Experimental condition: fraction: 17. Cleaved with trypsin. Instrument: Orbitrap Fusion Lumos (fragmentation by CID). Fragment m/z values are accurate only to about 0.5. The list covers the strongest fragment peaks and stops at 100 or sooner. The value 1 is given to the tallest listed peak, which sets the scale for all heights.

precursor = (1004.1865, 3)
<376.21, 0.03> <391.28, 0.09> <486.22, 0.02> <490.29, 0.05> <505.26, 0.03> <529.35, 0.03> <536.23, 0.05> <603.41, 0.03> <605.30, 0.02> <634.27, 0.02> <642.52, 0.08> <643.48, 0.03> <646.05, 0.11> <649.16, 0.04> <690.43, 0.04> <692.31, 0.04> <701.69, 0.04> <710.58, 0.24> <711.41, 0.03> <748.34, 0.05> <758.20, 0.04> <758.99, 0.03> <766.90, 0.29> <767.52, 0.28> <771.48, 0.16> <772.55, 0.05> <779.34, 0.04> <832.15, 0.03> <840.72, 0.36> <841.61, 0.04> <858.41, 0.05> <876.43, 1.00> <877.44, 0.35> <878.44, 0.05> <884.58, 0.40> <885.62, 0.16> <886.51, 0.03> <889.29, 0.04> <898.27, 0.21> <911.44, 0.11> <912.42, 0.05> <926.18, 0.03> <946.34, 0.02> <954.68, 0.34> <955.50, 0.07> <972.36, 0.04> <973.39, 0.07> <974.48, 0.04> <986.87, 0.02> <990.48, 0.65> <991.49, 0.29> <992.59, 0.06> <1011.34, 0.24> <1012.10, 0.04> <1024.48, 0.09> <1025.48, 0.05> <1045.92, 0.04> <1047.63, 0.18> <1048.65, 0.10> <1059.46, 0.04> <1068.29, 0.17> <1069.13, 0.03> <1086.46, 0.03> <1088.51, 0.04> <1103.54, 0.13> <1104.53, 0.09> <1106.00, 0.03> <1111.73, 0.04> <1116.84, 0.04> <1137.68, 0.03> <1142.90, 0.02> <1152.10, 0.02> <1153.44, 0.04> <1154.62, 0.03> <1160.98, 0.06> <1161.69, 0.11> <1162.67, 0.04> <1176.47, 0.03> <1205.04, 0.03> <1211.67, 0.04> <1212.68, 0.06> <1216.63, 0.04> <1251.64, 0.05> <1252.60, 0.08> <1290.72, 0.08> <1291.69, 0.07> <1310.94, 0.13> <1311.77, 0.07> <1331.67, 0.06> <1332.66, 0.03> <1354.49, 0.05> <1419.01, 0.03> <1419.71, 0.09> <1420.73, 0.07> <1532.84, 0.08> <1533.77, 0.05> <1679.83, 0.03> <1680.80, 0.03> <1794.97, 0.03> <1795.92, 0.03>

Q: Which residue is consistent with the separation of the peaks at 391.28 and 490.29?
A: Observed difference: 99.01. Matching residue: valine (V). Residue mass: 99.07.

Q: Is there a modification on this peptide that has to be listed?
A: Yes, the peptide bears a TMT 6/10/11-plex tag on the N-terminus.

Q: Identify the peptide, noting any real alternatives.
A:
1) [TMT6plex]-VSLLEIYNEELFDLLNPSSDVSER (0.99)

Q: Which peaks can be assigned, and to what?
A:
y3 391.28
y4 490.29
b3 529.35
y5 605.30
b4 642.52
b4 isotope 643.48
b9++ 646.05
y6 692.31
b10++ 710.58
b11++ 766.90
b5 771.48
b5 isotope 772.55
y7 779.34
b12++ 840.72
y8-H2O 858.41
y8 876.43
y8 isotope 877.44
b6 884.58
b6 isotope 885.62
b13++ 898.27
b14++ 954.68
y9 990.48
y9 isotope 991.49
b15++ 1011.34
b7 1047.63
b7 isotope 1048.65
b16++ 1068.29
y10 1103.54
y10 isotope 1104.53
b8 1161.69
b8 isotope 1162.67
y11 1216.63
b9 1290.72
b9 isotope 1291.69
b21++ 1310.94
y12 1331.67
b10 1419.71
b10 isotope 1420.73
b11 1532.84
b11 isotope 1533.77
b12 1679.83
b12 isotope 1680.80
b13 1794.97
b13 isotope 1795.92

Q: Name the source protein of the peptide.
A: Kinesin-like protein KIF11 (KIF11, P52732), residues 158 to 181.

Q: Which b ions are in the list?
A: b3, b4, b5, b6, b7, b8, b9, b10, b11, b12, b13, b14, b15, b16 and b21.

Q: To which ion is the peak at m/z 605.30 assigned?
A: Ion y5 is the peak at m/z 605.30: the last 5 residues (DVSER), charge 1+.